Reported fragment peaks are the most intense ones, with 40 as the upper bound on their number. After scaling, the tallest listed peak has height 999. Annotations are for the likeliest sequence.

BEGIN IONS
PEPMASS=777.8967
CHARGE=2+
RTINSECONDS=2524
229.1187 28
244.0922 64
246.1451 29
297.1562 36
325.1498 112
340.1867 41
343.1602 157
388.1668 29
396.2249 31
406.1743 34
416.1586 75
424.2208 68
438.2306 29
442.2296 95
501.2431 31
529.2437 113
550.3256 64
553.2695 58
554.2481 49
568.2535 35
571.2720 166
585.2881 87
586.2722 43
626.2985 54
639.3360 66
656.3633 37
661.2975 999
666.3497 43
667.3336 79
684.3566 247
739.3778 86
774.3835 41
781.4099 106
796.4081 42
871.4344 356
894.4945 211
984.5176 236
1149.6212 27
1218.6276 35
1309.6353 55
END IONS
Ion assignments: y3 = 246.1451, y4 = 406.1743, y7 = 661.2975, y8 = 774.3835, y9 = 871.4344, y10 = 984.5176, b2 = 244.0922, b3 = 343.1602, b4 = 442.2296, b5 = 571.2720, b6 = 684.3566, b7 = 781.4099, b8 = 894.4945, b11 = 1149.6212, b12 = 1309.6353, y4-H2O = 388.1668, b3-H2O = 325.1498, b4-H2O = 424.2208, b5-NH3 = 554.2481, b6-H2O = 666.3497, b6-NH3 = 667.3336, a6 = 656.3633, internal VE = 229.1187, internal ELP = 340.1867, internal PSAC(+57.02) = 416.1586, internal PSAC(+57.02)L = 529.2437, internal PIPSAC(+57.02) = 626.2985
Candidates:
- ENVVELPIPSAC(+57.02)LGG | firm
Chemical formula: C67H111N17O23S
Error: +1.9 ppm
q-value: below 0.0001
Protein match: Uncharacterized protein (FEAC_22360, A0A0D8FUV7)
Organism: Ferrimicrobium acidiphilum
Measured neutral mass: 1553.779 Da

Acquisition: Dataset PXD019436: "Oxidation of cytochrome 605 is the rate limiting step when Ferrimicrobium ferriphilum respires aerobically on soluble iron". Taxonomy: Ferrimicrobium acidiphilum DSM 19497. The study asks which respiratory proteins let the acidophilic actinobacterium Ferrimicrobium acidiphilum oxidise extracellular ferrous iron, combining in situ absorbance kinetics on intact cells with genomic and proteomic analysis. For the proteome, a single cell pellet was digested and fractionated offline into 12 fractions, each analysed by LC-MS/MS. Recorded for this sample: strain: DSM 19497; material: cells. Protein digestion was performed with trypsin. Run on Orbitrap Fusion, fragmented with HCD.